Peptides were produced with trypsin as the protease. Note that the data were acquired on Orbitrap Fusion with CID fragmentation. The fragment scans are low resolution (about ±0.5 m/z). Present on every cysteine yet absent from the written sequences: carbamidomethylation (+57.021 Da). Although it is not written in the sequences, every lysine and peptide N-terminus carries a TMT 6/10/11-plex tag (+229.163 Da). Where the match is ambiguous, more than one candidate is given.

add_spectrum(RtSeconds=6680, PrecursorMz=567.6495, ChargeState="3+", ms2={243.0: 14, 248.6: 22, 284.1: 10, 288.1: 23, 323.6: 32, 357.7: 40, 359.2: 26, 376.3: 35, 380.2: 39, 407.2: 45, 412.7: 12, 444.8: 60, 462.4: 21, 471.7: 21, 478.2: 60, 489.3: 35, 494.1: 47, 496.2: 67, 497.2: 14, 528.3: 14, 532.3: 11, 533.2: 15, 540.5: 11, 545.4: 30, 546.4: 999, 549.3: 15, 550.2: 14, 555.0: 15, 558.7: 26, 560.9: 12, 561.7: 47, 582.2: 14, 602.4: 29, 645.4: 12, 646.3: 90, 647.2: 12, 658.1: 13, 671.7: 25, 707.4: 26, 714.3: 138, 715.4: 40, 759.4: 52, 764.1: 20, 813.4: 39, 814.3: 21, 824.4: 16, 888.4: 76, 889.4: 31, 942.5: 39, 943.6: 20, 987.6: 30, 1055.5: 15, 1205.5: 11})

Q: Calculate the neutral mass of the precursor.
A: Taking the proton mass 1.00728 off the m/z and then multiplying by 3 gives 1699.927 Da.

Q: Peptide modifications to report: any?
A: Yes, it is modified: oxidation on M2.

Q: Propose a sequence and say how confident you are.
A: TM(ox)PALEVFAHALR (prob. 99%)

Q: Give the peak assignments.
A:
y(4)^2+: 248.6
y(6)^2+: 357.7
y(3): 359.2
y(7)^2+: 407.2
b(6)^2+: 444.8
y(8)^2+: 471.7
b(2): 478.2
b(7)^2+: 494.1
y(4): 496.2
y(4) isotope: 497.2
b(8)-18^2+: 558.7
b(4): 646.3
b(4) isotope: 647.2
b(10)^2+: 671.7
b(11)^2+: 707.4
y(6): 714.3
y(6) isotope: 715.4
b(5): 759.4
b(12)^2+: 764.1
y(7): 813.4
y(7) isotope: 814.3
b(6): 888.4
b(6) isotope: 889.4
y(8): 942.5
y(8) isotope: 943.6
b(7): 987.6

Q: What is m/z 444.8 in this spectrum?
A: The peak at m/z 444.8 is assigned to b(6)^2+, which represents the first 6 residues (TMPALE), charge 2+.